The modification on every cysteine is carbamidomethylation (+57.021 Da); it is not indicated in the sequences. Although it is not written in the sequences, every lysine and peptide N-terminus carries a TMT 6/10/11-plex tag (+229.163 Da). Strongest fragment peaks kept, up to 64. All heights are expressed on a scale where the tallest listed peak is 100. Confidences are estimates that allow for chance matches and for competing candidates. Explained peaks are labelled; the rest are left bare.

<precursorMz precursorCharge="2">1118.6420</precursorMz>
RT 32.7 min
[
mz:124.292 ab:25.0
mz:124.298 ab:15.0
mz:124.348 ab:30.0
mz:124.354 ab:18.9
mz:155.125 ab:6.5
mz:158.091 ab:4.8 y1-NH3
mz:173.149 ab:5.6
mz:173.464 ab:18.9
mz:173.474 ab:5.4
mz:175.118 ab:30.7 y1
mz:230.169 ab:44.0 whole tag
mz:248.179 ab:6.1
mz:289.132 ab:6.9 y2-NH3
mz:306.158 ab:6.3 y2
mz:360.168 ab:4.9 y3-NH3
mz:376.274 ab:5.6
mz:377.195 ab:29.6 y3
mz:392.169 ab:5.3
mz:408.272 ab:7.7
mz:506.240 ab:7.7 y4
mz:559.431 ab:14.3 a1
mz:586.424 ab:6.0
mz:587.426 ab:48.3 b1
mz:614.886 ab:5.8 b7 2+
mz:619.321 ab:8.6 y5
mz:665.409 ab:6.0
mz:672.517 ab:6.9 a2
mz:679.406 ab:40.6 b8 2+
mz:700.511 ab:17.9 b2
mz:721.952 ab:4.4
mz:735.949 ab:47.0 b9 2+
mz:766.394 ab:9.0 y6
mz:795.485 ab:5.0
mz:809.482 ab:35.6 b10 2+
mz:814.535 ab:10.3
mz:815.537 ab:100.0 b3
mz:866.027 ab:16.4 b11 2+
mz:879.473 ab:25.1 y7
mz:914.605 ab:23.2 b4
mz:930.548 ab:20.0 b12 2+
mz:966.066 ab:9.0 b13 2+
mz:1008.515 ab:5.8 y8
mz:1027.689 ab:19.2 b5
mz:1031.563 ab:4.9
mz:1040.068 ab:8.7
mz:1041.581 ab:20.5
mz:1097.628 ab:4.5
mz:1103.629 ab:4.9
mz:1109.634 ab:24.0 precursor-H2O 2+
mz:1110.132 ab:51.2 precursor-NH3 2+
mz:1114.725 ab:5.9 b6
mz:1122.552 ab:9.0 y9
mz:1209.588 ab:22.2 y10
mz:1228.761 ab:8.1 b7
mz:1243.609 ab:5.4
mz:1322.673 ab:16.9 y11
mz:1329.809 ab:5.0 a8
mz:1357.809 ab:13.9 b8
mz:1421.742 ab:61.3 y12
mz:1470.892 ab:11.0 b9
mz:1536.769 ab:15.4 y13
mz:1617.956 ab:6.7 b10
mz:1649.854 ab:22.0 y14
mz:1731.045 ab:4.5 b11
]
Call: KLDVISNELFIEAMR - 0.99
Modified residues: only the fixed ones; Chemical formula: C95[13C]8H172N22[15N]2O28S; Cleavages seen: 14 of 14; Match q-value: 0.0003; Source protein: Fructose-1,6-bisphosphatase (CTHT_0042460, G0SAJ0); Residues: 82-96; Neutral mass: 2235.269 Da; Order taken from the database: none

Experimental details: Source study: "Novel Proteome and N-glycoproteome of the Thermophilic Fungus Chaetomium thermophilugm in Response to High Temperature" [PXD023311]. The sample is from Thermochaetoides thermophila. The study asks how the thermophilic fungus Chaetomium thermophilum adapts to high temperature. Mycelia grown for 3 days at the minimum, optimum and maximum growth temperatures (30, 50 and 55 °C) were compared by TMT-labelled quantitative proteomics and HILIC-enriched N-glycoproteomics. Digestion of the proteins employed trypsin. Mass spectrometer: Q Exactive Plus. Fragmentation method: HCD.